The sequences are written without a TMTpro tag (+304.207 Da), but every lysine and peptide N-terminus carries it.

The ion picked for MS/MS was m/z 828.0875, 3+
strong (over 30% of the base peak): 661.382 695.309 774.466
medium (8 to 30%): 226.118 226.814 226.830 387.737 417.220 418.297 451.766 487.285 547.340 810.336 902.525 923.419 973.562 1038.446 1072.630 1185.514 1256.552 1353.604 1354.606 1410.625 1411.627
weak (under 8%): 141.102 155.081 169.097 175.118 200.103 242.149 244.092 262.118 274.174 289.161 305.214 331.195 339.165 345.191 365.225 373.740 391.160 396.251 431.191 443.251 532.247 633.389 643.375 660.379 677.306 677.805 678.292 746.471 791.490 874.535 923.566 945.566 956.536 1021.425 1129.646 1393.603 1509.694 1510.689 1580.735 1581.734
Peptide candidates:
* LENLQAVGPAFDLDYDQNR | 0.99
Chemical formula: C103[13C]7H169N27[15N]2O36 | Monoisotopic mass: 2481.2461 Da | Matched intensity: 83% | Order taken from the database: none
Labelled peaks: 141.102 = int(PA-CO), 155.081 = int(GP), 169.097 = int(PA), 175.118 = y1+, 200.103 = int(QA), 226.118 = int(GPA), 242.149 = int(LQ), 244.092 = int(EN), 289.161 = y2+, 305.214 = tag ion, 417.220 = y3+, 418.297 = b1+, 431.191 = int(PAFD), 532.247 = y4+, 547.340 = b2+, 633.389 = a3+, 643.375 = b3-H2O+, 661.382 = b3+, 677.306 = y11++, 677.805 = y11++ isotope, 695.309 = y5+, 746.471 = a4+, 774.466 = b4+, 810.336 = y6+, 874.535 = a5+, 902.525 = b5+, 923.419 = y7+, 945.566 = a6+, 956.536 = b6-NH3+, 973.562 = b6+, 1021.425 = y8-NH3+, 1038.446 = y8+, 1072.630 = b7+, 1129.646 = b8+, 1185.514 = y9+, 1256.552 = y10+, 1353.604 = y11+, 1354.606 = y11+ isotope, 1393.603 = y12-NH3+, 1410.625 = y12+, 1411.627 = y12+ isotope, 1509.694 = y13+, 1510.689 = y13+ isotope, 1580.735 = y14+, 1581.734 = y14+ isotope

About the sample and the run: Digestion protease: trypsin. The data come from Orbitrap Fusion Lumos.